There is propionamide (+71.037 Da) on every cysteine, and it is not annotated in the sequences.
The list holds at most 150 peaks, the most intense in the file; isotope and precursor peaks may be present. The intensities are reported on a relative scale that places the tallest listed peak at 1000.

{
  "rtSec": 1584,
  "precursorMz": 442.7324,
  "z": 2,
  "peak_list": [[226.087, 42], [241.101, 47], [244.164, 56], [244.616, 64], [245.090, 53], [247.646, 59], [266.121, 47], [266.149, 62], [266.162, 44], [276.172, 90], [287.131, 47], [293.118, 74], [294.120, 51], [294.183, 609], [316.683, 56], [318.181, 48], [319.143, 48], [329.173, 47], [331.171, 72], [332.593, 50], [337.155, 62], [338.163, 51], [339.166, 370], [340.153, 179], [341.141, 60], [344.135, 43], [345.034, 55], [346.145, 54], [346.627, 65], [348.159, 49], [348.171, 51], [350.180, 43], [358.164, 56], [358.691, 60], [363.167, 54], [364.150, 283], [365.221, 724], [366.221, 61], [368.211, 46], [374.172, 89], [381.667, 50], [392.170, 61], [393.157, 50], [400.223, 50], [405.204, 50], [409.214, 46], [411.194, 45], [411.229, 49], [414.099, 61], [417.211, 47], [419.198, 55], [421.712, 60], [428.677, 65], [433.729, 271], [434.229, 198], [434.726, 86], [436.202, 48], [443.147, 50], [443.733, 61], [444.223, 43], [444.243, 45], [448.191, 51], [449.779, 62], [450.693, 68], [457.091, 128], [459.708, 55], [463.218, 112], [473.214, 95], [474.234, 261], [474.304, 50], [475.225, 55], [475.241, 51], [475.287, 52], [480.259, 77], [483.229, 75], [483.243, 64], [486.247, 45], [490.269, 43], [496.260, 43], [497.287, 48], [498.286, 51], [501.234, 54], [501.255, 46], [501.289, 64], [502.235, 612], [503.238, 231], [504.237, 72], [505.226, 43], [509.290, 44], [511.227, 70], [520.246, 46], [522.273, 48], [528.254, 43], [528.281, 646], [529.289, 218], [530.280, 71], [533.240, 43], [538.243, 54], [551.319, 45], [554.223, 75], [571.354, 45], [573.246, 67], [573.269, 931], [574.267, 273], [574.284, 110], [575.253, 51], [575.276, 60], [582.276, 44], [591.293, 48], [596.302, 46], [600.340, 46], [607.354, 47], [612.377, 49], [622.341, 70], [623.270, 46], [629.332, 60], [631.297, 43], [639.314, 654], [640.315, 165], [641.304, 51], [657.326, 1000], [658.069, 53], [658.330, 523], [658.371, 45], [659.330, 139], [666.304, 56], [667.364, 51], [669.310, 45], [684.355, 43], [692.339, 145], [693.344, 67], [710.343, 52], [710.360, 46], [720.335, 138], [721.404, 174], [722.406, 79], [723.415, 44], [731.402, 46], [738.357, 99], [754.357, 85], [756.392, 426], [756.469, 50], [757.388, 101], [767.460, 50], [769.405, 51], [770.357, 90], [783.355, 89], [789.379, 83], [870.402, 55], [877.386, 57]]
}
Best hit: QVEYAFK
Reliability: 99%
Mods: none | Precursor mass error: +7.1 ppm | Share of listed intensity explained: 56% | Cleavages seen: 6 of 6
Peak labels: y5 = 657.326; b5-H2O = 573.269; y3 = 365.221; y5-H2O = 639.314; y4 = 528.281; b4-H2O = 502.235; y2 = 294.183; y5 iso1 = 658.330; y6 = 756.392; b3-H2O = 339.166; int. EYA = 364.150; b5-H2O iso1 = 574.267; parent-H2O²⁺ = 433.729; b4-H2O iso1 = 503.238; y4 iso1 = 529.289; parent-H2O²⁺ iso1 = 434.229; b3-NH3 = 340.153; y5-H2O iso1 = 640.315; y5 iso2 = 659.330; b6-H2O = 720.335; int. VEYA = 463.218; b6 = 738.357; y2-H2O = 276.172; b4-H2O iso2 = 504.237; y3 iso1 = 366.221; b5-H2O iso2 = 575.276; y5²⁺ = 329.173; b4 = 520.246

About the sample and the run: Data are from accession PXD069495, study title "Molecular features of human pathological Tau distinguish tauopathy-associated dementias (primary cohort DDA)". The sample comes from Homo sapiens. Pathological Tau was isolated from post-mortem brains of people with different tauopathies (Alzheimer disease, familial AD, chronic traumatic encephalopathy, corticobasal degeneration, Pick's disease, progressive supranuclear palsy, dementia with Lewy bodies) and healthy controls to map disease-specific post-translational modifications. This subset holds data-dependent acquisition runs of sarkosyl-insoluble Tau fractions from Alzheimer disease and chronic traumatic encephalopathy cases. Recorded for this sample: material: cerebral cortex; clinical group: Alzheimer disease; extract: sarkosyl-insoluble fraction. Proteins were cut into peptides with trypsin. The measurements were made on timsTOF Pro.